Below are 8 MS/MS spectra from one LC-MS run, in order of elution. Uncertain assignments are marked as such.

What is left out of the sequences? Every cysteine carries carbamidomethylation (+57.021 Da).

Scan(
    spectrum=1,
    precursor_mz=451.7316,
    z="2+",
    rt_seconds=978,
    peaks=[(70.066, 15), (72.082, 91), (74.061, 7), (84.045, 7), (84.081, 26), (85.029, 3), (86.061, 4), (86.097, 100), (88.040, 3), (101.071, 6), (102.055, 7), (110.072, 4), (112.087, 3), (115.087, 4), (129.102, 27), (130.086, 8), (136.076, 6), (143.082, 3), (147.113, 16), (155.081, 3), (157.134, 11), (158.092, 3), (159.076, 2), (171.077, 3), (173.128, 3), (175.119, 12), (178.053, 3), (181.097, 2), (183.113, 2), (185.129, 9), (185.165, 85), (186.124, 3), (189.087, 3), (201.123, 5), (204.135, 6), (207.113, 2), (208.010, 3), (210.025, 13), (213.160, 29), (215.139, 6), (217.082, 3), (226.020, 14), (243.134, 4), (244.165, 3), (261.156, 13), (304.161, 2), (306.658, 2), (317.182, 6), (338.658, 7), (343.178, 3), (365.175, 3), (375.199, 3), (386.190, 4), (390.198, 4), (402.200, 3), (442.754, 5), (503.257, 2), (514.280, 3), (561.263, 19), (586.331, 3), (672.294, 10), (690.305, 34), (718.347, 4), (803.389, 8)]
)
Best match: unidentified

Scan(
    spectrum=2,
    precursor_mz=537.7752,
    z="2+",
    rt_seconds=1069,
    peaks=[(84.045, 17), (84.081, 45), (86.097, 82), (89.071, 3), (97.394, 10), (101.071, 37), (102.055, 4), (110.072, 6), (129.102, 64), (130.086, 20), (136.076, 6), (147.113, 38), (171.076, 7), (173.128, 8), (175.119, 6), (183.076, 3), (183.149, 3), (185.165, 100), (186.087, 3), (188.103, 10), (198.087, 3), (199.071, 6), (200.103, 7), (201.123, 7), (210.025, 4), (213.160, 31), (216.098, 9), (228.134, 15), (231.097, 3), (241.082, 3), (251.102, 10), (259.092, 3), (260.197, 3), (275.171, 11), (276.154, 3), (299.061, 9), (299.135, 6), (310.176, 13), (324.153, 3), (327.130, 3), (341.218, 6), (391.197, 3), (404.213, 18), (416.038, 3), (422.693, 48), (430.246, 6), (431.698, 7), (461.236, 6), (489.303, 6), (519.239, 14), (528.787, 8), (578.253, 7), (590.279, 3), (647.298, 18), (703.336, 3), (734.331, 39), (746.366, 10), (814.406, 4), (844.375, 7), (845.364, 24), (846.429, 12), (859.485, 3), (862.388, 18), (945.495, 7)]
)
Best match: LVQSGADEGAK
Confidence in the match: near certain
Not ruled out: none found
Monoisotopic mass: 1073.5353 Da | Intensity explained: 77% | Bond coverage: 8 of 10 | Specificity: one end was not made by the enzyme | Stretches of unproven order: L1-V2, G9-A10
Ions assigned:
- E-H2O immonium, 84.045
- K-NH3 immonium, 84.081
- L/I immonium, 86.097
- Q immonium, 101.071
- E immonium, 102.055
- y(1)-H2O, 129.102
- y(1)-NH3, 130.086
- y(1), 147.113
- a(2), 185.165
- internal-QS-CO, 188.103
- internal-QS-H2O, 198.087
- y(2)-NH3, 201.123
- b(2), 213.160
- internal-QS, 216.098
- internal-VQ, 228.134
- y(3), 275.171
- y(7)²⁺, 324.153
- b(3), 341.218
- y(4), 404.213
- y(9)-H2O²⁺, 422.693
- y(9)²⁺, 431.698
- y(5), 519.239
- y(6), 590.279
- y(7), 647.298
- y(8), 734.331
- y(9)-H2O, 844.375
- y(9)-NH3, 845.364
- y(9), 862.388

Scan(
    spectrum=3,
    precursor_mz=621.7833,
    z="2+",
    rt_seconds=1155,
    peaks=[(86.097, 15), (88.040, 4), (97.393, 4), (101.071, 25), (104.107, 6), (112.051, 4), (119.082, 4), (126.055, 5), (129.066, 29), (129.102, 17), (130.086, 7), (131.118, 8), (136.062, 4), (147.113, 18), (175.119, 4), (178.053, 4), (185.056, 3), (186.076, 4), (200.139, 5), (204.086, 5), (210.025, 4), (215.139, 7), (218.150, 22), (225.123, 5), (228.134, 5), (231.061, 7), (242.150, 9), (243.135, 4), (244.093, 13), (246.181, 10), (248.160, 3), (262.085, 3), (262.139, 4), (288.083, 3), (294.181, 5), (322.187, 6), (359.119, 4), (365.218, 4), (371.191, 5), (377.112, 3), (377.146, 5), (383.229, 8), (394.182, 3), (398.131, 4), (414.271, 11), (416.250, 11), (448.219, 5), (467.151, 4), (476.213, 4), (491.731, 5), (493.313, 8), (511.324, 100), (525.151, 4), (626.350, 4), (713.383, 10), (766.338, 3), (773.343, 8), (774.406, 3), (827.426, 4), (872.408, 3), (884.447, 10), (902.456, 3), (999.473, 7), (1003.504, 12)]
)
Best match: GADN[Deamidated]GNSDPPVAK
Confidence in the match: near certain
Not ruled out: none found
Monoisotopic mass: 1241.5524 Da | Intensity explained: 59% | Bond coverage: 10 of 12 | Stretches of unproven order: G1-A2, P10-V11
Ions assigned:
- D immonium, 88.040
- a(2), 101.071
- b(2), 129.066
- y(1)-H2O, 129.102
- y(1)-NH3, 130.086
- y(1), 147.113
- y(2)-H2O, 200.139
- y(2), 218.150
- internal-DN[Deamidated], 231.061
- b(3), 244.093
- internal-DN[Deamidated]G, 288.083
- internal-PPV, 294.181
- b(4), 359.119
- internal-PPVA, 365.218
- b(5)-H2O, 398.131
- y(4), 414.271
- y(10)-NH3²⁺, 491.731
- y(5), 511.324
- y(6), 626.350
- y(7), 713.383
- y(8), 827.426
- y(9), 884.447
- y(10), 999.473

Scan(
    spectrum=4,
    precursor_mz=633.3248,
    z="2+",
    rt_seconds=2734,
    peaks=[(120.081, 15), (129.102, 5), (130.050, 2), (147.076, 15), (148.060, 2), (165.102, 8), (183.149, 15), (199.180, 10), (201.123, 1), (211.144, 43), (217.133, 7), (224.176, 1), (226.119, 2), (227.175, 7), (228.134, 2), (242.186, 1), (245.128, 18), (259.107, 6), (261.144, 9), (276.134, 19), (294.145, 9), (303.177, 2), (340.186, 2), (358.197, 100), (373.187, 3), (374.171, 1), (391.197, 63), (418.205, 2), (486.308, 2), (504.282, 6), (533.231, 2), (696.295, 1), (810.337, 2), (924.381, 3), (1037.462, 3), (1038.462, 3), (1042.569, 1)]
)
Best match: ILLNNYDDAGR with an M+2 precursor
Confidence in the match: very likely
Not ruled out: none found
Monoisotopic mass: 1262.6255 Da | Intensity explained: 9% | Bond coverage: 7 of 10 | Stretches of unproven order: A9-R11
Ions assigned:
- a(2), 199.180
- b(2), 227.175
- y(3), 303.177
- y(4), 418.205
- y(5), 533.231
- y(6), 696.295
- y(7), 810.337
- y(8), 924.381
- y(9), 1037.462
- y(9)+i, 1038.462

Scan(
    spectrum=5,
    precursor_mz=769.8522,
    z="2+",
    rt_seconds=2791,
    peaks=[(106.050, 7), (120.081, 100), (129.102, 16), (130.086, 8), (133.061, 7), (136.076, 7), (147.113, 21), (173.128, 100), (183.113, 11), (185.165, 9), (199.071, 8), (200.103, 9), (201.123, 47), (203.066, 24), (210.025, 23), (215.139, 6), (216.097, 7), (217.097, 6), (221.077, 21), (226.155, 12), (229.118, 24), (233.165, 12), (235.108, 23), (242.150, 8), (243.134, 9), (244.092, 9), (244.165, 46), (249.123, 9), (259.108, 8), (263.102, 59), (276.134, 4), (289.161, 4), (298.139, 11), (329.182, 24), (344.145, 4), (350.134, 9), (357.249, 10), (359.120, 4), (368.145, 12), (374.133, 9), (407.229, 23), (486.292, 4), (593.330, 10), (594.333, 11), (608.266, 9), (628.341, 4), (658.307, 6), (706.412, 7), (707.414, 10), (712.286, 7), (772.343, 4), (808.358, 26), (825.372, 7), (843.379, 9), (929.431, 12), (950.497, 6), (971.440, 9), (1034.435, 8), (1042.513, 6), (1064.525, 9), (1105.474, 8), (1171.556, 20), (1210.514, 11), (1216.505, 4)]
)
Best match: SIQANDKGDLEFDS
Confidence in the match: near certain
Not ruled out: none found
Monoisotopic mass: 1537.6896 Da | Intensity explained: 56% | Bond coverage: 7 of 13 | Specificity: one end was not made by the enzyme | Stretches of unproven order: S1-I2, A4-D9
Ions assigned:
- y(1), 106.050
- F immonium, 120.081
- a(2), 173.128
- b(2)-H2O, 183.113
- internal-QA, 200.103
- b(2), 201.123
- y(2)-H2O, 203.066
- internal-LE-CO, 215.139
- y(2), 221.077
- internal-DL, 229.118
- internal-FD-CO, 235.108
- internal-IQ, 242.150
- internal-LE, 243.134
- internal-FD, 263.102
- b(3), 329.182
- y(3)-H2O, 350.134
- y(3), 368.145
- b(9), 929.431
- b(10), 1042.513
- b(11), 1171.556
- y(11), 1210.514

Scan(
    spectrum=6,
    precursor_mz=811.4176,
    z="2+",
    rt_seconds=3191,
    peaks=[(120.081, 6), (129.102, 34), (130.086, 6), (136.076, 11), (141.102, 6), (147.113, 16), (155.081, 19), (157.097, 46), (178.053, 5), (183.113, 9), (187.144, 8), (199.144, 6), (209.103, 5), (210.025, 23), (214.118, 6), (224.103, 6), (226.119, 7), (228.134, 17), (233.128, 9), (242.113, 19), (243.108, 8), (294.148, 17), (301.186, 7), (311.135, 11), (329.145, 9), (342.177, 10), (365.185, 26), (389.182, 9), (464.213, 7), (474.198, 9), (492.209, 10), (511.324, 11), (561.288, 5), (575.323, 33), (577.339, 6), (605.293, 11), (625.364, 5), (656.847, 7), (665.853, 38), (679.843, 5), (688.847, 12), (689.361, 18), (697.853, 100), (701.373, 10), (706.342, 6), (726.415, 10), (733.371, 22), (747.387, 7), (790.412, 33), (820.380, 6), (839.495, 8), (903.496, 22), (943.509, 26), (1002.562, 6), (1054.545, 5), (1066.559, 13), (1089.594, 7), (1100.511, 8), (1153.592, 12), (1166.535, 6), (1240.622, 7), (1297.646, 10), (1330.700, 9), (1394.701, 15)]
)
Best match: GVAPGSSYLTNPIAM[Oxidation]K
Confidence in the match: near certain
Not ruled out: none found
Monoisotopic mass: 1620.8181 Da | Intensity explained: 75% | Bond coverage: 13 of 15 | Specificity: one end was not made by the enzyme | Stretches of unproven order: G1-V2, P12-I13
Ions assigned:
- a(2), 129.102
- y(1)-NH3, 130.086
- Y immonium, 136.076
- y(1), 147.113
- internal-PG, 155.081
- b(2), 157.097
- internal-PGS-H2O, 224.103
- internal-APG, 226.119
- b(3), 228.134
- internal-PGS, 242.113
- y(2), 294.148
- y(3)-CH4SO, 301.186
- internal-PGSS, 329.145
- y(3), 365.185
- internal-PGSSY, 492.209
- y(5)-CH4SO, 511.324
- y(5), 575.323
- internal-PGSSYL, 605.293
- y(6)-CH4SO, 625.364
- y(13)-CH4SO²⁺, 665.853
- y(13)-H2O²⁺, 688.847
- y(6), 689.361
- y(13)²⁺, 697.853
- y(14)-CH4SO²⁺, 701.373
- y(7)-CH4SO, 726.415
- y(14)²⁺, 733.371
- y(7), 790.412
- y(8)-CH4SO, 839.495
- y(8), 903.496
- y(9)-CH4SO, 1002.562
- y(9), 1066.559
- y(10)-CH4SO, 1089.594
- y(10), 1153.592
- y(11), 1240.622
- y(12), 1297.646
- y(13)-CH4SO, 1330.700
- y(13), 1394.701

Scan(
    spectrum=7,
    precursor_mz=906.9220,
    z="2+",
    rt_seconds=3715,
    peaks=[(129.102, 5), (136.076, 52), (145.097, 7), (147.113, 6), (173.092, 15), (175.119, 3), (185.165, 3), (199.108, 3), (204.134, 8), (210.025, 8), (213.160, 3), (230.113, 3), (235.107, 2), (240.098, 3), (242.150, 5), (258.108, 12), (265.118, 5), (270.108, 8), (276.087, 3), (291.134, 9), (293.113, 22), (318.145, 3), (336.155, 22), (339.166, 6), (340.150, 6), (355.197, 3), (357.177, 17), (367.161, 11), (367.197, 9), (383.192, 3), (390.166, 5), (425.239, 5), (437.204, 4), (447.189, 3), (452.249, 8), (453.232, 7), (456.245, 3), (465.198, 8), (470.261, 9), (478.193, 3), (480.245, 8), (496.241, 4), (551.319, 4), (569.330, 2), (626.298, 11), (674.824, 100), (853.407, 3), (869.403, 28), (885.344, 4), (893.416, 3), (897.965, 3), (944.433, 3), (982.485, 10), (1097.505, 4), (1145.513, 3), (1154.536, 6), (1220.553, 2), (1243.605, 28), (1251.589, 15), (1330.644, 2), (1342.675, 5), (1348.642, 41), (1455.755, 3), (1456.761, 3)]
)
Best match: TAYEPPGDIP[Oxidation]FEEFGK
Confidence in the match: toss-up
Not ruled out: none found
Ions assigned:
- y(1)-H2O, 129.102
- Y immonium, 136.076
- a(2), 145.097
- y(1), 147.113
- b(2), 173.092
- y(2), 204.134
- internal-AY, 235.107
- internal-YE-CO, 265.118
- internal-PGD, 270.108
- internal-YE, 293.113
- b(3)-H2O, 318.145
- b(3), 336.155
- internal-PPGD, 367.161
- internal-PGDI, 383.192
- internal-YEP, 390.166
- a(4), 437.204
- b(4)-H2O, 447.189
- b(4), 465.198
- y(4), 480.245
- internal-PGDIP[Oxidation], 496.241
- y(11)²⁺, 626.298
- y(12)²⁺, 674.824
- y(7), 869.403
- b(9), 944.433
- y(8), 982.485
- y(9), 1097.505
- y(10), 1154.536
- y(11), 1251.589
- y(12), 1348.642

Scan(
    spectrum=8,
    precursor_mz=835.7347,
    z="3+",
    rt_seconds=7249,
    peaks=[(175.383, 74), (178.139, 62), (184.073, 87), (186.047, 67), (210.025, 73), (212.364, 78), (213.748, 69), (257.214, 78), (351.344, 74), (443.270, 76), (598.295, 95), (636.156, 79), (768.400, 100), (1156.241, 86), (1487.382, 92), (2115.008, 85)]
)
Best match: no peptide assigned

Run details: The biological material was derived from Porites lobata. Sample conditions: material: coral fragment; extract: host S9 post-mitochondrial protein fraction, tryptic digest. The digesting enzyme was trypsin. The measurements used Q Exactive as the mass spectrometer and HCD for fragmentation.